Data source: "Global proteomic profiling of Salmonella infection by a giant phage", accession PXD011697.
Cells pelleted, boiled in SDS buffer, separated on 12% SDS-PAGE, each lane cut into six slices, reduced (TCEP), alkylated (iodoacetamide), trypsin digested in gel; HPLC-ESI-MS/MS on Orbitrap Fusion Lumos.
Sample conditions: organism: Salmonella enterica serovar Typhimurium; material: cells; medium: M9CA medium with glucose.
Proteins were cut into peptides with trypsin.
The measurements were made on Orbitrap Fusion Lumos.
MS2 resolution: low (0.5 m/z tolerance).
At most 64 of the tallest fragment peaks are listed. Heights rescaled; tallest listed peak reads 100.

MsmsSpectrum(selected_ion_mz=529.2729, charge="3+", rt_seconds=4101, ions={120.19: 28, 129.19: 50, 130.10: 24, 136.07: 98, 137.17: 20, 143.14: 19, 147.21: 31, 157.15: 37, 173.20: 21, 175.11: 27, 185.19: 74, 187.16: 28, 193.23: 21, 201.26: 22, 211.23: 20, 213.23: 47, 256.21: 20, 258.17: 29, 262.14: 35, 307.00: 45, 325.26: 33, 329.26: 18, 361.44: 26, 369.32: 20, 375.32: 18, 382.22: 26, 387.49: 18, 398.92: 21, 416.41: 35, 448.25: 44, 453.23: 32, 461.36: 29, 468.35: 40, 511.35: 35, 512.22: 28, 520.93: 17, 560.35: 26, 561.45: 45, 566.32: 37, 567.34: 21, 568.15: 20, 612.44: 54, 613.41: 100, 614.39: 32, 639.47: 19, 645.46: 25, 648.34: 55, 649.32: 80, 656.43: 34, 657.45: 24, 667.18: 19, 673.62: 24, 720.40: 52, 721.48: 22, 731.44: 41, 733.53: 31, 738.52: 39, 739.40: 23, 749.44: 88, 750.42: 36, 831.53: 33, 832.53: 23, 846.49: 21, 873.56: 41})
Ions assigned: 147.21 (y1), 262.14 (y2), 448.25 (y4), 561.45 (y5), 648.34 (y6), 749.44 (y7), 375.32 (y7++), 382.22 (b3), 453.23 (b4), 566.32 (b5), 613.41 (b12++), 720.40 (b14++), 649.32 (b6-H2O), 750.42 (y7 isotope)
Best match: (ac)-SHDALTAVTSLSVDK
Posterior probability: 65%
Precursor neutral mass: 1584.797 Da